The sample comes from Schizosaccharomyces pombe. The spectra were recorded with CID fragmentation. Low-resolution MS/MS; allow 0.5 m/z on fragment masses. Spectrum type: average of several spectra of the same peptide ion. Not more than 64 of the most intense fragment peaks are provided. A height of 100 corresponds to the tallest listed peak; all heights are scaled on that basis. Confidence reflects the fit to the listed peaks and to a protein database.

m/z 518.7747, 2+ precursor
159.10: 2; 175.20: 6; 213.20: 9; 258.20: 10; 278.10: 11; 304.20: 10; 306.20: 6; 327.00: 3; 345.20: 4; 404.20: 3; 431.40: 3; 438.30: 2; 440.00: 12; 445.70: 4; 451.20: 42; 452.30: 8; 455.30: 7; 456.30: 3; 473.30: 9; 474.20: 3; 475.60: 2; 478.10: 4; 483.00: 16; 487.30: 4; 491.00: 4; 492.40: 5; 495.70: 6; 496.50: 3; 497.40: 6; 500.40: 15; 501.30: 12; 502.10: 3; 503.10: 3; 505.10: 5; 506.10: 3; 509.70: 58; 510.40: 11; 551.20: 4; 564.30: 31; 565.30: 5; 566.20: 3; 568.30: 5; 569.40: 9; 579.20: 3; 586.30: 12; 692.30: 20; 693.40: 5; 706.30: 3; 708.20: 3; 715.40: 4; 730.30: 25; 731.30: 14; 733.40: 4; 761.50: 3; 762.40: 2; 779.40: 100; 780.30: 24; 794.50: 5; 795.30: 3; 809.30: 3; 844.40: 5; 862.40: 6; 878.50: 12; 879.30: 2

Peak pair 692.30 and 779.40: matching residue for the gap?
The distance between the peaks is 87.10, which fits the residue mass of serine (S), 87.03.

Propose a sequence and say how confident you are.
#1 TGVSQIFER, probability 99%

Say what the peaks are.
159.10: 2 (b(2)); 175.20: 6 (y(1)); 213.20: 9 (none); 258.20: 10 (b(3)); 278.10: 11 (none); 304.20: 10 (y(2)); 306.20: 6 (none); 327.00: 3 (none); 345.20: 4 (b(4)); 404.20: 3 (none); 431.40: 3 (none); 438.30: 2 (none); 440.00: 12 (y(7)++); 445.70: 4 (none); 451.20: 42 (y(3)); 452.30: 8 (y(3) iso1); 455.30: 7 (b(5)-H2O); 456.30: 3 (none); 473.30: 9 (b(5)); 474.20: 3 (b(5) iso1); 475.60: 2 (none); 478.10: 4 (none); 483.00: 16 (none); 487.30: 4 (none); 491.00: 4 (none); 492.40: 5 (none); 495.70: 6 (none); 496.50: 3 (none); 497.40: 6 (none); 500.40: 15 (none); 501.30: 12 (none); 502.10: 3 (none); 503.10: 3 (none); 505.10: 5 (none); 506.10: 3 (none); 509.70: 58 (precursor-H2O++); 510.40: 11 (none); 551.20: 4 (none); 564.30: 31 (y(4)); 565.30: 5 (y(4) iso1); 566.20: 3 (none); 568.30: 5 (b(6)-H2O); 569.40: 9 (none); 579.20: 3 (none); 586.30: 12 (b(6)); 692.30: 20 (y(5)); 693.40: 5 (y(5) iso1); 706.30: 3 (none); 708.20: 3 (none); 715.40: 4 (b(7)-H2O); 730.30: 25 (none); 731.30: 14 (none); 733.40: 4 (b(7)); 761.50: 3 (none); 762.40: 2 (none); 779.40: 100 (y(6)); 780.30: 24 (y(6) iso1); 794.50: 5 (none); 795.30: 3 (none); 809.30: 3 (none); 844.40: 5 (b(8)-H2O); 862.40: 6 (b(8)); 878.50: 12 (y(7)); 879.30: 2 (none)

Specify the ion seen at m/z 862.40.
The ion b(8) gives the peak at m/z 862.40; it corresponds to the first 8 residues (TGVSQIFE), charge 1+.

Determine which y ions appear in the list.
y1, y2, y3, y4, y5, y6 and y7.

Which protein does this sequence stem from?
Cullin-1 (cul1, O13790), residues 29 to 37.